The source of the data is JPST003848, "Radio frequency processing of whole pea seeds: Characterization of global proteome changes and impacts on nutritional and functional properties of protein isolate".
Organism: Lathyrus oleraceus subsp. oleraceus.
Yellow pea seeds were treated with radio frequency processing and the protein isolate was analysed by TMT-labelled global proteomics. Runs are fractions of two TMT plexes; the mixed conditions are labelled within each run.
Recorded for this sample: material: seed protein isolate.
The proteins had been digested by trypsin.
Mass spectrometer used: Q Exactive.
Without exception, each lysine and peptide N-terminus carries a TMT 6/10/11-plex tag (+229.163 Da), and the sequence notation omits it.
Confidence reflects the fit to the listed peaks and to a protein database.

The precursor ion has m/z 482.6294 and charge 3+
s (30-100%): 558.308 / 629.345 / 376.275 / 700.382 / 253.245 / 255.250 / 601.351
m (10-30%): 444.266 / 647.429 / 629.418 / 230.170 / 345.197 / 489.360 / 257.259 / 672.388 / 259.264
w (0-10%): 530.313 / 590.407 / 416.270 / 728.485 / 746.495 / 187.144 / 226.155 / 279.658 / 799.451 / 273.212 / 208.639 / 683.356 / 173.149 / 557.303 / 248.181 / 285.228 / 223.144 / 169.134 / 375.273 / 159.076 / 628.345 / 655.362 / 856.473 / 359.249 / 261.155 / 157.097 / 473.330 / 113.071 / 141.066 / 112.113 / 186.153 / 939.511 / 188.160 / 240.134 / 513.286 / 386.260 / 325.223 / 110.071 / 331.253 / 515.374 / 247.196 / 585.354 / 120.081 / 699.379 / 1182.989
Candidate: DVNAAVGTIK
Probability: 99%
Calculated monoisotopic mass: 1444.8655 Da; Precursor error: +0.6 ppm; Explained intensity: 76%; Bonds covered: 9 of 9; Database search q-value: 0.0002; Order not shown by the fragments: none
Peak identities: 376.275 -> y1, 489.360 -> y2, 590.407 -> y3, 647.429 -> y4, 746.495 -> y5, 345.197 -> b1, 444.266 -> b2, 558.308 -> b3, 629.345 -> b4, 700.382 -> b5, 799.451 -> b6, 856.473 -> b7, 359.249 -> y1-NH3, 629.418 -> y4-H2O, 728.485 -> y5-H2O, 683.356 -> b5-NH3, 939.511 -> b8-H2O, 416.270 -> a2, 530.313 -> a3, 601.351 -> a4, 672.388 -> a5, 141.066 -> internal GT-H2O, 157.097 -> internal VG, 159.076 -> internal GT, 230.170 -> tag ion